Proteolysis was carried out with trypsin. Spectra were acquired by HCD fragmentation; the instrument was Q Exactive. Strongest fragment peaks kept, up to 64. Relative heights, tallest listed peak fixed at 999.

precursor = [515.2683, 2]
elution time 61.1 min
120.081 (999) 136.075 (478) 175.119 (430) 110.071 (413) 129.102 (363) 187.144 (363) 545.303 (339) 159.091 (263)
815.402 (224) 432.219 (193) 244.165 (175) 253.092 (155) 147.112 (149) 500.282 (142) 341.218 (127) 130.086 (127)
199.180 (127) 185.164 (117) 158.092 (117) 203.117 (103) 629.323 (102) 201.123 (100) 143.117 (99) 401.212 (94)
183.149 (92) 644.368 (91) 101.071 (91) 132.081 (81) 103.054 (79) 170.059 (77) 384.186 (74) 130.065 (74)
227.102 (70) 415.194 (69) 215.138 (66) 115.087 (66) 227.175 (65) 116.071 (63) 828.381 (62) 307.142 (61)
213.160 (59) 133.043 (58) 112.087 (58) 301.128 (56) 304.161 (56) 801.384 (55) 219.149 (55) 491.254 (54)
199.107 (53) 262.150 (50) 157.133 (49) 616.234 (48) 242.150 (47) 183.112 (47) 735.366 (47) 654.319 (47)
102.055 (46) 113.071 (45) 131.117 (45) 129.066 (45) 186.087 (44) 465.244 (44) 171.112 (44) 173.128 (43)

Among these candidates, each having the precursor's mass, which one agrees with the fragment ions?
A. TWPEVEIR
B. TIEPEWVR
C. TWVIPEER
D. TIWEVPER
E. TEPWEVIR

D, which is TIWEVPER.

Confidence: 0.99
Annotation: 175.119 -> y1; 304.161 -> y2; 500.282 -> y4; 815.402 -> y6; 215.138 -> b2; 401.212 -> b3; 629.323 -> b5; 158.092 -> y1-NH3; 384.186 -> y3-NH3; 187.144 -> a2; 415.194 -> int WEV; 102.055 -> immonium E; 112.087 -> immonium R-NH3; 159.091 -> immonium W
Probable second peptide in the scan: LVHDFTDAVIQER, charge 3, m/z 514.93; its peaks: 213.160 -> b2; 432.219 -> y3; 465.244 -> b4; 545.303 -> y4; 644.368 -> y5; 828.381 -> b7